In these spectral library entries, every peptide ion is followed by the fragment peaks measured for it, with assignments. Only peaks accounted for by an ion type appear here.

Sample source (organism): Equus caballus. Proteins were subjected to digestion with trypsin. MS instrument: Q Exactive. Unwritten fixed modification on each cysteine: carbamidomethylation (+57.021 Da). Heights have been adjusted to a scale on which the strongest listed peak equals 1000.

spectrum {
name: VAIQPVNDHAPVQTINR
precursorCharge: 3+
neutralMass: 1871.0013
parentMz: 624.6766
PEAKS
101.072(309) "imm. Q"
110.072(506) "imm. H"
143.118(380) "a2"
171.113(597) "b2"
175.119(230) "y1"
284.196(110) "b3"
311.172(133) "int PVN"
426.198(180) "int PVND"
503.293(117) "y4"
563.257(166) "int PVNDH"
631.351(143) "y5"
634.293(106) "int PVNDHA"
682.357(116) "y12++"
730.883(419) "y13++"
786.401(277) "y14-NH3++"
827.473(1000) "y7"
898.510(347) "y8"
1035.565(221) "y9"
1264.634(132) "y11"
}
Posterior probability: 99%